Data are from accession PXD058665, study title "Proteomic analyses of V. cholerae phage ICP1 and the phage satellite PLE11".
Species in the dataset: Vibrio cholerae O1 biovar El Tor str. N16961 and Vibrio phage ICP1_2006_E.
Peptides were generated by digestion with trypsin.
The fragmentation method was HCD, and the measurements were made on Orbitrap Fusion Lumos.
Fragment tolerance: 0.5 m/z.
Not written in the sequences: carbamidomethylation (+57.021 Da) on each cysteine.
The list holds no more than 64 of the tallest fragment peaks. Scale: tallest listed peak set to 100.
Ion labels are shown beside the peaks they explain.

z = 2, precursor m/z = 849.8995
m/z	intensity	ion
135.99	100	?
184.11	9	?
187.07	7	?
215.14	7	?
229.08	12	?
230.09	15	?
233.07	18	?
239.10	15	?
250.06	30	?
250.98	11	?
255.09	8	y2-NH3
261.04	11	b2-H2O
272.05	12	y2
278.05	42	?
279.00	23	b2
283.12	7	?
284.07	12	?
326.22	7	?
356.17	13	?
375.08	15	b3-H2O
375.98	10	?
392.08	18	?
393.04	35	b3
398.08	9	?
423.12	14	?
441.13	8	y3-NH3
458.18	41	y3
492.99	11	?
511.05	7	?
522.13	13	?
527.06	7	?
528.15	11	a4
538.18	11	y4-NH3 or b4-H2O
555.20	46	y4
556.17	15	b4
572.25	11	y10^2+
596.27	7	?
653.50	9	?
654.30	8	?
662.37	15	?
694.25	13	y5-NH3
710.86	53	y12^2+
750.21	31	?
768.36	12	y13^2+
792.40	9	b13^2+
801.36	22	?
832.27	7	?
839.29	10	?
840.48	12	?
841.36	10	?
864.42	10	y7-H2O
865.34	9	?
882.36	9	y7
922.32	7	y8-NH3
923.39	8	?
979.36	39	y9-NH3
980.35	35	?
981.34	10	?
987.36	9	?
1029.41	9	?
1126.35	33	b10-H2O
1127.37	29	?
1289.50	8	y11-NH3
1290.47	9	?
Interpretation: YN(deam)NYFGGGNRPWRP (50%) / YNN(deam)YFGGGNRPWRP (40%)
The doubt is over which residue is modified.